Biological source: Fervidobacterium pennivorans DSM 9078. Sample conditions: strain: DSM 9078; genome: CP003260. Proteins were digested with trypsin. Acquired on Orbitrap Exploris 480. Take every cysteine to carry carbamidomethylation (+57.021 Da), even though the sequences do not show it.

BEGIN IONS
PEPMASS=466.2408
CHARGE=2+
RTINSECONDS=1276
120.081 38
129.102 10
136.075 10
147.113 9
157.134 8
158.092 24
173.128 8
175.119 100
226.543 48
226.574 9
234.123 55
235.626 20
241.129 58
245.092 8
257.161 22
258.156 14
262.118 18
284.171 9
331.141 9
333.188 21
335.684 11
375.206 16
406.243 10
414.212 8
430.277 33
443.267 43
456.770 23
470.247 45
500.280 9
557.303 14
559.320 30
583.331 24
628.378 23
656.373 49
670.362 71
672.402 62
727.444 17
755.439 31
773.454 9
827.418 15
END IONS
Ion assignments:
- y1, 175.119
- y6, 670.362
- a2, 234.123
- y4, 470.247
- F immonium, 120.081
- y1-NH3, 158.092
- y5, 583.331
- y3, 333.188
- y4^2, 235.626
- b2, 262.118
- y6^2, 335.684
- b3-H2O, 331.141
- b2-NH3, 245.092
Top hit: NFSIHSAR 50%; else NFSLHSAR 50%
Probably mixed in: TRLEGVVR [z=2] - b2 258.156, y4 430.277, b4 500.280, b5 557.303, y5 559.320, b6 656.373, y6 672.402, b7 755.439